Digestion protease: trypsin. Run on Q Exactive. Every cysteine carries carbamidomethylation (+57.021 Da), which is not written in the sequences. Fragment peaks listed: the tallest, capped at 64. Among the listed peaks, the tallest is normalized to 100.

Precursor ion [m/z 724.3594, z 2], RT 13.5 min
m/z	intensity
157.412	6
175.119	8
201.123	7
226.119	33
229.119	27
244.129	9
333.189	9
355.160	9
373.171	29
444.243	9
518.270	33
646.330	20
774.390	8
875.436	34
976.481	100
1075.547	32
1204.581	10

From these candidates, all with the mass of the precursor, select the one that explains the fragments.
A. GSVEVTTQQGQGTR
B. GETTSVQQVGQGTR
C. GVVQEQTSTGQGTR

Select A (GSVEVTTQQGQGTR). Matched ions (b and y): 11 for A, 3 for B and 3 for C.

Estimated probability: 99%
Fragment assignments:
y1: 175.119
int(VT): 201.123
b3-H2O: 226.119
int(VE): 229.119
b3: 244.129
y3: 333.189
b4-H2O: 355.160
b4: 373.171
y5: 518.270
y6: 646.330
y7: 774.390
y8: 875.436
y9: 976.481
y10: 1075.547
y11: 1204.581